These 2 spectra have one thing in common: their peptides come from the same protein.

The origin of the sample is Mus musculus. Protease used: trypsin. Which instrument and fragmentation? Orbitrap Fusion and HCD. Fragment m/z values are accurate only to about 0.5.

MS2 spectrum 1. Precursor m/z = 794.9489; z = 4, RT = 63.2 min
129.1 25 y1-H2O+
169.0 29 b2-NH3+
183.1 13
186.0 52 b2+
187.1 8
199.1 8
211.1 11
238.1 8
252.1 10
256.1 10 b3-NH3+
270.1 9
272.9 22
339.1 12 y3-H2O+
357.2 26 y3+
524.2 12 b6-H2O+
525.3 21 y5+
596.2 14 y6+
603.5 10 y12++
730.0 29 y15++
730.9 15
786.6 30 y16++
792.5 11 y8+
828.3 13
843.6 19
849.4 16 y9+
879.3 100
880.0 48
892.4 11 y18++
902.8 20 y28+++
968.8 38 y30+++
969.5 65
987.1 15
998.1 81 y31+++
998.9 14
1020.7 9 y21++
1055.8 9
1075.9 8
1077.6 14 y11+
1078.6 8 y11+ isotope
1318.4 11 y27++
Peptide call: GQSPTAPGPTKDQGAVLLGPVKDLGPVAPAPIK
Conf.: confident, 99%

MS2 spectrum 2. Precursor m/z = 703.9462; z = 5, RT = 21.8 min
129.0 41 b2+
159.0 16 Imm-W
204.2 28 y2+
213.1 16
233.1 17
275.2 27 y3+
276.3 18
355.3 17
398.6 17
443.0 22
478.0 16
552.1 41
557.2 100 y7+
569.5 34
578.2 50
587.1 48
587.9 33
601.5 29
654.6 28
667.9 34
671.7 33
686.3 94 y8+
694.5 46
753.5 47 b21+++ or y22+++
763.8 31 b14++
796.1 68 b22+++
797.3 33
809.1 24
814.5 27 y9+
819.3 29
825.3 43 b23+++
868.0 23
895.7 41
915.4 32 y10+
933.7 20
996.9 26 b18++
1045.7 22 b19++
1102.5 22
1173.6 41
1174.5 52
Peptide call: AGPAWM(ox)VTRSEGHEEKPLPPAQSQTQEGGPAAGK
Conf.: confident, 98%

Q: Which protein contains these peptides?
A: Microtubule-associated protein 6 (Map6, Q7TSJ2).

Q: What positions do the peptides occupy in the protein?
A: AGPAWMVTRSEGHEEKPLPPAQSQTQEGGPAAGK (285-318), GQSPTAPGPTKDQGAVLLGPVKDLGPVAPAPIK (630-662).

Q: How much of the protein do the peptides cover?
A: Together they cover 67 out of 906 residues (7%).